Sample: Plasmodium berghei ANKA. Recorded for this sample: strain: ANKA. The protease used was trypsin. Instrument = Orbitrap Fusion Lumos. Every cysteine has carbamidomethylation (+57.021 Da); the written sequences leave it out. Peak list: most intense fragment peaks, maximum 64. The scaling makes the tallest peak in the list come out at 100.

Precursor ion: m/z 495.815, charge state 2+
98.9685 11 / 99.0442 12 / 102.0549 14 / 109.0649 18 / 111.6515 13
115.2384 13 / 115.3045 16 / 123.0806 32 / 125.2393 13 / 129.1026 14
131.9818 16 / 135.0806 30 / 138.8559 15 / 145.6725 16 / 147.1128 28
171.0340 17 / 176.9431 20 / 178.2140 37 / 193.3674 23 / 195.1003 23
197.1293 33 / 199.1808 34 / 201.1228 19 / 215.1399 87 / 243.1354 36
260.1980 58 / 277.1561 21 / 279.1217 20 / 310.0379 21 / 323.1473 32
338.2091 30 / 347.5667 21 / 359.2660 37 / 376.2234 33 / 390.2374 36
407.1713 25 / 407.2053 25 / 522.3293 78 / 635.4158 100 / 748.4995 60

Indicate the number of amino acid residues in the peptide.
8 residues.

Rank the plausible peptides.
ELILYVLK (confidence 0.99)

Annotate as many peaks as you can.
102.0549 is a1, 129.1026 is y1-H2O, 147.1128 is y1, 215.1399 is a2, 243.1354 is b2, 260.1980 is y2, 277.1561 is internal LY, 338.2091 is b3-H2O, 359.2660 is y3, 376.2234 is internal LYV, 390.2374 is internal ILY, 522.3293 is y4, 635.4158 is y5, 748.4995 is y6

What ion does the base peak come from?
Identity of m/z 635.4158: y5 - the last 5 residues (LYVLK), charge 1+.

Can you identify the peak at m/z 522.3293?
It is y4 at m/z 522.3293: the last 4 residues (YVLK), charge 1+.